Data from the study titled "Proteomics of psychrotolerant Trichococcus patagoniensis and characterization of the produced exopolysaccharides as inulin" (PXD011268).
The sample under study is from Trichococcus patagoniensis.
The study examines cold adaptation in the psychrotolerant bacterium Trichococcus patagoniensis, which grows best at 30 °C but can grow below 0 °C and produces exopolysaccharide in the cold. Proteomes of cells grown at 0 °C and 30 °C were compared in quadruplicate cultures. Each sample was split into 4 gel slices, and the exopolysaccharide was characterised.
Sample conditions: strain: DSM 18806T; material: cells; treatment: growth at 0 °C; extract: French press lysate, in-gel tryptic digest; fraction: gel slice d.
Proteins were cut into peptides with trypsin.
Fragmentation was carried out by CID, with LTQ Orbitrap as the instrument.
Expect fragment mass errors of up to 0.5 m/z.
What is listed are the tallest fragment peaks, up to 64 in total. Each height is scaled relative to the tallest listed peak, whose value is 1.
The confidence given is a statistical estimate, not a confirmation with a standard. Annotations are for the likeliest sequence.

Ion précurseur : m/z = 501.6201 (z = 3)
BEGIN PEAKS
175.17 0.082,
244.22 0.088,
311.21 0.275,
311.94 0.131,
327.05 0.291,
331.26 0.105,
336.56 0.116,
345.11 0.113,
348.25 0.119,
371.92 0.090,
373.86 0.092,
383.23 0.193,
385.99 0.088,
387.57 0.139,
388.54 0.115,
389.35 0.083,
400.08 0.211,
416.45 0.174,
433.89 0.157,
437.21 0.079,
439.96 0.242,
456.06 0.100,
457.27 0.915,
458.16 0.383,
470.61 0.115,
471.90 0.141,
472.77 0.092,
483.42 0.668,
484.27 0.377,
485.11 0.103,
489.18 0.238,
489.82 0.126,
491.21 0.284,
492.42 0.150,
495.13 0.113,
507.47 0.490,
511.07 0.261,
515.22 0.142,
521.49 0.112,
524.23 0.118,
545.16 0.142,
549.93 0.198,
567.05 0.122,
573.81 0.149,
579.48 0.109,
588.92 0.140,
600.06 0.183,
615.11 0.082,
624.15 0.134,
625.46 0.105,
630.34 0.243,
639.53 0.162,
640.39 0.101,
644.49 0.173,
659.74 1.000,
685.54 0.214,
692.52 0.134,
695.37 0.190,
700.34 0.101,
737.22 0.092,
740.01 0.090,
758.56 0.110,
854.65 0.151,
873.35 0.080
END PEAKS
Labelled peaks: {"y12++": 659.74, "y9++": 507.47, "y4": 416.45, "y6": 644.49, "y5": 515.22, "y10++": 588.92, "b9++": 495.13, "y3": 345.11, "y7": 758.56, "y1": 175.17}
Candidate peptides:
1. LAAAYVRNEVAAVR: 99%
Molecular formula: C66H111N21O19; Calculated monoisotopic mass: 1501.8365 Da; Precursor error: +1.3 ppm; Intensity explained: 21%; Bonds covered: 9 of 13; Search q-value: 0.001; From protein: Large ribosomal subunit protein bL17 (rplQ, A0A2T5IP66); Protein positions: 61-74; Protein's organism: Trichococcus patagoniensis; Neutral mass: 1501.838 Da; Residues the ladder does not order: L1-A2, V6-R7, A12-V13